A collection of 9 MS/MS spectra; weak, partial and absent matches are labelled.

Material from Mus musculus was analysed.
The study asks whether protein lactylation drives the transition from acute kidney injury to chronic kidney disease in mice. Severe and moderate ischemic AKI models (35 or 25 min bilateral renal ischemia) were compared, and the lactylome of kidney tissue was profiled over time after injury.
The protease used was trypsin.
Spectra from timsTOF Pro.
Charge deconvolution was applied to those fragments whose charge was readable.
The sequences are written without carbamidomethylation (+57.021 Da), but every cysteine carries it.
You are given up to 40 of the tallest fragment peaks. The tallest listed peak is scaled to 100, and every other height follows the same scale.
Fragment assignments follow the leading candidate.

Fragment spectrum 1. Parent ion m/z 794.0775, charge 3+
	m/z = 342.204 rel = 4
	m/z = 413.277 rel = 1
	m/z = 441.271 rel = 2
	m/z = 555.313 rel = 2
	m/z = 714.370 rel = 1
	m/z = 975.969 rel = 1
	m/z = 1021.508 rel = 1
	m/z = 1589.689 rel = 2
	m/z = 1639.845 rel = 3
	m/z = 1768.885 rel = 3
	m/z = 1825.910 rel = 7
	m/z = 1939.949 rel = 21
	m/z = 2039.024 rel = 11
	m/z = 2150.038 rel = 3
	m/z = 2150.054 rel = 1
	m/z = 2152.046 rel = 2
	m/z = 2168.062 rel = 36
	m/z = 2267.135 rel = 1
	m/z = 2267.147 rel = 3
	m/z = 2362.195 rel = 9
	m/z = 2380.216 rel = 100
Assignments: y13 (1639.845), y14 (1768.885), y15 (1825.910), y16 (1939.949), y17 (2039.024), y18 (2168.062), y19 (2267.135), b3 (342.204), b4 (441.271), b5 (555.313), y18-H2O (2150.054), a4 (413.277), prec (2380.216)
Possible peptides:
1) LVEVNGENVEK[hydroxyisobutyryl]ETHQQVVSR | 35%

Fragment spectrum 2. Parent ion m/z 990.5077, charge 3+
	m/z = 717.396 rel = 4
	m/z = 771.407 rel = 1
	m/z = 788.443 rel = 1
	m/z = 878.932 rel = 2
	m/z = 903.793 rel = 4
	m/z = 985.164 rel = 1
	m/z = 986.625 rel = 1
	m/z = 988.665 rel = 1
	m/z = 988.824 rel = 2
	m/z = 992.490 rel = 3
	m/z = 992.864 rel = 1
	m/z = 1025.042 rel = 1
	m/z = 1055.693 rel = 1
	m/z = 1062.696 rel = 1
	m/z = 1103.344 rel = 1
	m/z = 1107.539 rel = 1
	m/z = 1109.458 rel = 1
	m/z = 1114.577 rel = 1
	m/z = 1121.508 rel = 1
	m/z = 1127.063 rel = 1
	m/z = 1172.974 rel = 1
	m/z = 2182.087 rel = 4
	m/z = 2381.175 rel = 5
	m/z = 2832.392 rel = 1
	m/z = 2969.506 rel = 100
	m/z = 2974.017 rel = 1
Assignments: y16 2+ (878.932), y20 (2182.087), y21 2+ (1127.063), y22 (2381.175), y24 3+ (903.793), b5 (717.396), b6-NH3 (771.407), prec (2969.506)
Possible peptides:
1) FLNK[hydroxyisobutyryl]QAPQTVHLPSGETLDVFDAAER | 40%

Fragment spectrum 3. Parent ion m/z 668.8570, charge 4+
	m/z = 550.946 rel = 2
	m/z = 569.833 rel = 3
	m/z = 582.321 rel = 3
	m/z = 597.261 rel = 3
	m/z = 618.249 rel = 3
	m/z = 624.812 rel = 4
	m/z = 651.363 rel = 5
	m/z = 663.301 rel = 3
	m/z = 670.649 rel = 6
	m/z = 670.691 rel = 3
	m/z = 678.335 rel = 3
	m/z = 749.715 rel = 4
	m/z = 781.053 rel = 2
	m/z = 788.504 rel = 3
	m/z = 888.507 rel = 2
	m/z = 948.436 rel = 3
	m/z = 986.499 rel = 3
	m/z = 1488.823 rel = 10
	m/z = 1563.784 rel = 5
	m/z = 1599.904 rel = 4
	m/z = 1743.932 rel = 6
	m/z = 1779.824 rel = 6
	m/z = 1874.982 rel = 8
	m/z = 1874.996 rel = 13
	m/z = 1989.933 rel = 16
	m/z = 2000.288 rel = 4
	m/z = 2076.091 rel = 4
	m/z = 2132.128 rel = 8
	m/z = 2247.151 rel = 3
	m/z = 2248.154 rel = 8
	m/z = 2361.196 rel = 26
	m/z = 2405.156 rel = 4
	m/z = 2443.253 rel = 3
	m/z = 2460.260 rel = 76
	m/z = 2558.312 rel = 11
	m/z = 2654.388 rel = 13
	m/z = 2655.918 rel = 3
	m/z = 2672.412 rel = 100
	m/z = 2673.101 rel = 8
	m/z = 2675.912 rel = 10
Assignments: y8 (888.507), y10 2+ (569.833), y11 2+ (651.363), y16 (1743.932), y17 (1874.982), y19 (2132.128), y20 (2247.151), y20 3+ (749.715), y21 (2361.196), y22 (2460.260), b9 (986.499), y22-NH3 (2443.253), prec (2672.412)
Possible peptides:
1) LVVNDGK[Lactyl]MGAQSVYHLHIHVLGGR | 35%

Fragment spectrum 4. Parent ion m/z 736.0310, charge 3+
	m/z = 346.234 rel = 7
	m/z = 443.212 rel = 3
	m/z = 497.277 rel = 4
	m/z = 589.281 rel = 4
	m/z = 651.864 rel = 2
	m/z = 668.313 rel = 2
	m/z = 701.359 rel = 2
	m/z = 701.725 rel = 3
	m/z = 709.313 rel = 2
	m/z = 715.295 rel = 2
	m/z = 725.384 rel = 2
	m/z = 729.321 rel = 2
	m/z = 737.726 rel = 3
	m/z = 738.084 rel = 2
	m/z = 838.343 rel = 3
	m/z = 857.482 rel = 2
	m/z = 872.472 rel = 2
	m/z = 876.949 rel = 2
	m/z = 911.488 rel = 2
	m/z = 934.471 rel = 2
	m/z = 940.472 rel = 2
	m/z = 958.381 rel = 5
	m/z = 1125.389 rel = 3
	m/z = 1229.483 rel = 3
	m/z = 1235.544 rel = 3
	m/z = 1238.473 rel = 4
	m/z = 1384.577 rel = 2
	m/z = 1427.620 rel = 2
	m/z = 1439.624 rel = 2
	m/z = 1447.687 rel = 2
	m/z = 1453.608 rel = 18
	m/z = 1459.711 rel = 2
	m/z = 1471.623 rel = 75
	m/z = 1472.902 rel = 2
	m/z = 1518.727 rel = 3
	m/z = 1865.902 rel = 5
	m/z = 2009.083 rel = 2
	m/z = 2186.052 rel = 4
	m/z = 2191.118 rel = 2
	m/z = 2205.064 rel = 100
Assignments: y5 (497.277), y11 (1235.544), y13 (1447.687), y14 (1518.727), b5 (589.281), b8 (872.472)
Possible peptides:
1) DATSK[hydroxyisobutyryl]VALVYGQM[Oxidation]NEPPGAR | 35%

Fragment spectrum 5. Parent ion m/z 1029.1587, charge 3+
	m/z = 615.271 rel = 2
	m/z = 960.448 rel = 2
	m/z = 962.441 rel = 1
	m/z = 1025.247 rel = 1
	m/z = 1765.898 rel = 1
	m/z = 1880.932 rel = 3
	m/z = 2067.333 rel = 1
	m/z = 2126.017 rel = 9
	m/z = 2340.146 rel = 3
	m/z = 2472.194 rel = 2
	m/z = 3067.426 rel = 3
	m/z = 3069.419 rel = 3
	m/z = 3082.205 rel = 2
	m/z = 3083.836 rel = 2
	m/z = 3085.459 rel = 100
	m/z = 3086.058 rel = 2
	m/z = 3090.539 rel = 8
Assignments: y16 (1765.898), y17 (1880.932), y19 (2126.017), y20 (2340.146), b5 (615.271), b7 (960.448), prec (3085.459)
Possible peptides:
1) ADEWLMK[hydroxyisobutyryl]NMDPLNDNIATLLHQSSDK | 40%

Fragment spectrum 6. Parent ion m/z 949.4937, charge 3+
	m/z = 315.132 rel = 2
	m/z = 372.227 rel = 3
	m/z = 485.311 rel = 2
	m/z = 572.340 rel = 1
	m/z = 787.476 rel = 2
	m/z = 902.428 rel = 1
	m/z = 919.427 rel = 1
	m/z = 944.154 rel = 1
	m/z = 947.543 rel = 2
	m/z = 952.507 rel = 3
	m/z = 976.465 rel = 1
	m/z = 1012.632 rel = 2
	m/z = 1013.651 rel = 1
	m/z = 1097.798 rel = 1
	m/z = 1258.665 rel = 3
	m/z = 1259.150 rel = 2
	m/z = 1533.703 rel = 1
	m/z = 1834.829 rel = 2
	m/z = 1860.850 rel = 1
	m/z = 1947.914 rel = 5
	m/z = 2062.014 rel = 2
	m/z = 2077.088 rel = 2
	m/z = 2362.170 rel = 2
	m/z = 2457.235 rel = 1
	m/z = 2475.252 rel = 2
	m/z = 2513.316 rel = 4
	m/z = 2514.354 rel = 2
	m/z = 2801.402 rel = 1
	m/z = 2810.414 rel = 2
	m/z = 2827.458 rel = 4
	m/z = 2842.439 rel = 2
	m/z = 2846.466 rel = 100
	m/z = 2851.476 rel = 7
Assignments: y3 (372.227), y4 (485.311), y5 (572.340), y8 (1012.632), y22 (2514.354), b9 (902.428), b15 (1533.703), b18 (1834.829), b19 (1947.914), b22 (2362.170), b23 (2475.252), b4-H2O (315.132), b23-H2O (2457.235), prec (2846.466)
Possible peptides:
1) GSTSPDLLMHQGPPDTAEIIK[hydroxyisobutyryl]SLPQK | 40%

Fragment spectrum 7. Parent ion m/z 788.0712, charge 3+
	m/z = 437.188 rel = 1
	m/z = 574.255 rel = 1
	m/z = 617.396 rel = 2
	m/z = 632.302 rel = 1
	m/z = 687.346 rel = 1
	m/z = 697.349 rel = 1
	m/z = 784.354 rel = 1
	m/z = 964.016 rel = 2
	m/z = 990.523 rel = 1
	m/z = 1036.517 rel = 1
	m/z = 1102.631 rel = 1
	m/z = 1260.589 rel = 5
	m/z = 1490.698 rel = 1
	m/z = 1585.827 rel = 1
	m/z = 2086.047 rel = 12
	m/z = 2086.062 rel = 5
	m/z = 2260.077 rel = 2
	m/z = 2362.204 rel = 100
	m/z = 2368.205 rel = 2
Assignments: y5 (617.396), y9 (1102.631), y16 (2086.047), b3 (437.188), b8 2+ (574.255), b9 (1260.589), b10 2+ (687.346), prec (2362.204)
Possible peptides:
1) YICQK[hydroxyisobutyryl]CHAIIDEQPLIFK | 35%

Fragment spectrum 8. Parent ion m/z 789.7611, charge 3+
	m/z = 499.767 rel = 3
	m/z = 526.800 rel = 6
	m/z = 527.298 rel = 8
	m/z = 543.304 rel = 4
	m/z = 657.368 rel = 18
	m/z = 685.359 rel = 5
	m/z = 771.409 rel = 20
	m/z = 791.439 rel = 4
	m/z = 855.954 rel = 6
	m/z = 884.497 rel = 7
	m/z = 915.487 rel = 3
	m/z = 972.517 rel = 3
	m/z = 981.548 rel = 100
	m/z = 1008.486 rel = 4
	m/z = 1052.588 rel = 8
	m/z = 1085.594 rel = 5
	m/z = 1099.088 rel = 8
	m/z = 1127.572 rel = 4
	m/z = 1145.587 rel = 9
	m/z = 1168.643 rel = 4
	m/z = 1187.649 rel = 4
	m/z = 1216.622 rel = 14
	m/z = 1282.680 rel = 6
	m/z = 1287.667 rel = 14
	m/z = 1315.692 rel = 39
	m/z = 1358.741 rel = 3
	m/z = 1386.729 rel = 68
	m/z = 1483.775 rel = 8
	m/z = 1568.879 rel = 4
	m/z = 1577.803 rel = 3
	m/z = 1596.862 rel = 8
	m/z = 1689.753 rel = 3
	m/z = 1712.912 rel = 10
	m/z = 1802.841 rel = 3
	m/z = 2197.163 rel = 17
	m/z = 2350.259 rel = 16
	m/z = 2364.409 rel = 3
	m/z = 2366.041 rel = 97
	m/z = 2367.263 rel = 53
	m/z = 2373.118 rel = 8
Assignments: y5 (657.368), y6 (771.409), y7 (884.497), y8 (981.548), y9 (1052.588), y9 2+ (526.800), y11 (1282.680), y19 (2197.163), y19 2+ (1099.088), b9 (972.517), b10 (1085.594), b10 2+ (543.304), b12 (1315.692), b13 (1386.729), b14 (1483.775), b15 (1596.862), b16 2+ (855.954), b11-H2O (1168.643), a13 (1358.741), a15 (1568.879), prec (2367.263), y9 2+ isotope (527.298)
Possible peptides:
1) VAPEEHPVLLTEAPLNPK[Lactyl]ANR | 40%

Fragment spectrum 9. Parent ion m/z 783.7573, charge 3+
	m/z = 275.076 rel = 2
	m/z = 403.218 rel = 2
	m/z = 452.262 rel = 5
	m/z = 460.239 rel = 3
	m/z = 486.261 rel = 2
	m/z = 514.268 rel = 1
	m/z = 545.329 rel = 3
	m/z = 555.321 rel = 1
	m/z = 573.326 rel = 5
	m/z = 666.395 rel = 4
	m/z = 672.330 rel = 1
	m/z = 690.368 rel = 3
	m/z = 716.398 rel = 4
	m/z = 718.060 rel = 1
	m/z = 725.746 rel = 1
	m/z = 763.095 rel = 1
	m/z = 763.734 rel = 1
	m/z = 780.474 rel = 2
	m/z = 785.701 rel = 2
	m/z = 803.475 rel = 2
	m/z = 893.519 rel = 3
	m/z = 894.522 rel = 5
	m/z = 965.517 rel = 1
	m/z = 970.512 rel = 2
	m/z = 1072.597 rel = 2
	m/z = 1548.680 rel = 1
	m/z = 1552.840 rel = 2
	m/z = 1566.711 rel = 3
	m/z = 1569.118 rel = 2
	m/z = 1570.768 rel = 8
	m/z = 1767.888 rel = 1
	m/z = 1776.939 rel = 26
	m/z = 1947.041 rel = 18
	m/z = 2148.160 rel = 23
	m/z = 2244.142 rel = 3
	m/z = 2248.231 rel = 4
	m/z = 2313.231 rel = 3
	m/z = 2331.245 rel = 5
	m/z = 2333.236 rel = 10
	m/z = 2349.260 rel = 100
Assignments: y4 (452.262), y6 (666.395), y8 (893.519), y12 2+ (690.368), y16 (1776.939), y18 (1947.041), y20 (2248.231), b3 (403.218), b4 (460.239), b5 (573.326), b9 (970.512), b12 2+ (672.330), b14 (1570.768), y18-NH3 2+ (965.517), b5-H2O (555.321), b16-NH3 (1767.888), a5 (545.329), prec (2349.260)
Possible peptides:
1) TTK[Lactyl]GLPQTAVCNLNITLPAHK | 85%
PTMs: lactylation on K3 | Theoretical neutral mass: 2348.2522 Da | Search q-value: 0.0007 | Protein: Ankyrin-3 (Ank3, G5E8K5)